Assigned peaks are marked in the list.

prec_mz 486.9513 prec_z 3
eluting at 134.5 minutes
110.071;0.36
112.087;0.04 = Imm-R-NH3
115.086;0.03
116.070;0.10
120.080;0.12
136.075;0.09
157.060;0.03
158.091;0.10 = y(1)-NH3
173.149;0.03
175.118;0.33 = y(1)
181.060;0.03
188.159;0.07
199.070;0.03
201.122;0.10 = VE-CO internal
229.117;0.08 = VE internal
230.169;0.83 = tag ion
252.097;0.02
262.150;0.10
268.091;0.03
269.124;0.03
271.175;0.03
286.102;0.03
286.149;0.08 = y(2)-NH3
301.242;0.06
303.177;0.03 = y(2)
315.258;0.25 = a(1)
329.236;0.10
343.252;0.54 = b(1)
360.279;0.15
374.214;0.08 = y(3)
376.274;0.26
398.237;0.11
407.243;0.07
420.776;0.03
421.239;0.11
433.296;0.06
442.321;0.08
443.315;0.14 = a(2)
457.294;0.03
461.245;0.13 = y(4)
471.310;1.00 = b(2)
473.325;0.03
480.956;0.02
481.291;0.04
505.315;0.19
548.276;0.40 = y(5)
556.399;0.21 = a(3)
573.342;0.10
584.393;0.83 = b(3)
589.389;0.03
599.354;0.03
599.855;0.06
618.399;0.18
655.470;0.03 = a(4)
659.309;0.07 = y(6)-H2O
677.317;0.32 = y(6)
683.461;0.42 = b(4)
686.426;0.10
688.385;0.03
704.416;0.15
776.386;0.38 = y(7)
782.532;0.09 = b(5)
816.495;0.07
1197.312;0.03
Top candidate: [TMT6plex]-LQLVVESSAQR (prob. 99%)
PTMs: a TMT 6/10/11-plex tag on the N-terminus
Mass error: -5.8 ppm
Intensity explained: 67%
Bond coverage: 10 of 10
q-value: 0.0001
Observed mass: 1457.832 Da

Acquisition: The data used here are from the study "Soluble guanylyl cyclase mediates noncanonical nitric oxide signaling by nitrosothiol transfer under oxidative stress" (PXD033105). The study's record names Mus musculus and Rattus norvegicus. The study asks how soluble guanylyl cyclase (GC1) alpha subunit transfers nitrosothiols to other proteins (transnitrosation) under oxidative stress, including to oxidized thioredoxin 1 and RhoA. Cysteine S-nitrosation targets were identified by TMT-labelled quantitative proteomics with biotin-switch enrichment of modified peptides. Proteolytic enzyme: trypsin. Instrument used: Q Exactive HF.